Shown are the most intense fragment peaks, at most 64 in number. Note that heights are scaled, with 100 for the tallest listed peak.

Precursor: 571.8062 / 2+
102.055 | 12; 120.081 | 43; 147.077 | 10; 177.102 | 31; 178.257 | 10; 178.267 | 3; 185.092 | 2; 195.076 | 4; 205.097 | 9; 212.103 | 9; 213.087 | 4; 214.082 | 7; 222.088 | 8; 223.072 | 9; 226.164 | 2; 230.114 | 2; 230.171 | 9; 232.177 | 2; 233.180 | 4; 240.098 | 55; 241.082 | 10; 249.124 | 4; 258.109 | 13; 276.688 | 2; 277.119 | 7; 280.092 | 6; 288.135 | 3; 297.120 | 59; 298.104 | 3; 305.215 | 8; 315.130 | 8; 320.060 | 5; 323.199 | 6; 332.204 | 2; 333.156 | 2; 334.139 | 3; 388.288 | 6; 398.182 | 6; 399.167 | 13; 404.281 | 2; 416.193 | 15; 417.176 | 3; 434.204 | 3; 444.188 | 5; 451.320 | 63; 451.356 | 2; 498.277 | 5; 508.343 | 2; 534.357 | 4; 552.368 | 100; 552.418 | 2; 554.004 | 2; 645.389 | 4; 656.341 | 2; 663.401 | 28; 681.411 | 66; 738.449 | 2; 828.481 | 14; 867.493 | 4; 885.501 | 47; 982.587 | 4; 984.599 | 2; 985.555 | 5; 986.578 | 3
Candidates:
1) EQGFETK(tmtpro) (prob. 99%)
PTMs: a TMTpro tag on K7
Calculated monoisotopic mass: 1141.5940 Da
Error: +3.4 ppm
Intensity explained: 77%
Bonds covered: 5 of 6
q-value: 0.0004
Neutral mass: 1141.598 Da
Fragment matches: {"552.368": "y2+", "681.411": "y3+", "451.320": "y1+", "297.120": "b3-H2O+", "240.098": "b2-H2O+", "885.501": "y5+", "120.081": "Imm-F", "177.102": "internal-GF-CO", "663.401": "y3-H2O+", "828.481": "y4+", "258.109": "b2+", "102.055": "a1+", "241.082": "b2-NH3+", "205.097": "internal-GF", "305.215": "tag ion", "315.130": "b3+", "277.119": "internal-FE", "444.188": "b4-H2O+", "498.277": "y6-H2O++", "534.357": "y2-H2O+", "867.493": "y5-H2O+", "249.124": "internal-FE-CO", "334.139": "internal-GFE", "298.104": "b3-NH3+", "230.114": "a2+", "333.156": "internal-QGF"}

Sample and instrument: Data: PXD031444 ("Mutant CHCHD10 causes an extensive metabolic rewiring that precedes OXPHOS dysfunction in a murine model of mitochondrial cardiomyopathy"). The sample was sourced from Mus musculus. Experimental condition: material: heart. Digested with trypsin. How were the spectra acquired? On Orbitrap Fusion Lumos, using HCD.